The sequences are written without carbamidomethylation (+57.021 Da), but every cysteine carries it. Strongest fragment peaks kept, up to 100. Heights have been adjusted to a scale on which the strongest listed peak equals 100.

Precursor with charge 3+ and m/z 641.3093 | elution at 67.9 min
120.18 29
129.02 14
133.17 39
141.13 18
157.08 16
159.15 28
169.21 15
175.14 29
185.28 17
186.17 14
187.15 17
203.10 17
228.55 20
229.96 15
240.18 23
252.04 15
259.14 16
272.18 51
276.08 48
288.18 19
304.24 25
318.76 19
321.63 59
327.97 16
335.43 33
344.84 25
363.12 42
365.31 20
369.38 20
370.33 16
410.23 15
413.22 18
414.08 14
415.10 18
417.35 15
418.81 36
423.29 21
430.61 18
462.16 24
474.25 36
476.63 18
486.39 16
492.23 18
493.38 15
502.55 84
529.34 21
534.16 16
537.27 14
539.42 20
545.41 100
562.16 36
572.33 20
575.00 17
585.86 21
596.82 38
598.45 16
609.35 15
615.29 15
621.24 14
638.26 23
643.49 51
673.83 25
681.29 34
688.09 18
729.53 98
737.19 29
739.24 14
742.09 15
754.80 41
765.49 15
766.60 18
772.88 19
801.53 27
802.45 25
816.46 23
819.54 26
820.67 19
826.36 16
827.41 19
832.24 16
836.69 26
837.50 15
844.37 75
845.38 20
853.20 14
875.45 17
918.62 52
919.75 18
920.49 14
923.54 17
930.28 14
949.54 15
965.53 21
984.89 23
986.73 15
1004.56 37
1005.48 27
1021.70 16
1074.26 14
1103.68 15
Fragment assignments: 120.18 = imm(F), 159.15 = imm(W), 175.14 = y1, 240.18 = b2-H2O, 304.24 = y2, 417.35 = y3, 474.25 = y4, 545.41 = y5, 729.53 = y7, 819.54 = b6, 844.37 = y8, 845.38 = y8 iso1, 918.62 = b7, 919.75 = b7 iso1, 1004.56 = y9, 1005.48 = y9 iso1, 1103.68 = y10
Assignment: EKFDWIVCDSPAGIER
Assignment confidence: 99%
Competing matches: none
Modifications: only the fixed ones; Intensity explained: 26%; Backbone bonds with an ion: 9 of 15; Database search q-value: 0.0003; From protein: Septum site-determining protein MinD (minD, A0A1S1P9K6); Species: Methylorubrum extorquens; Precursor neutral mass: 1920.906 Da; Order not fixed by the main ion series: E1-I6, S10-P11

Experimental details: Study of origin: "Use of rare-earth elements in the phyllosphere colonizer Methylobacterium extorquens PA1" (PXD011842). Organism of origin: Methylorubrum extorquens PA1. Sample details: strain: PA1; material: bacterial cells. Proteins were digested with trypsin. The measurements used Orbitrap Fusion as the mass spectrometer and HCD for fragmentation. The fragment scans are low resolution (about ±0.5 m/z).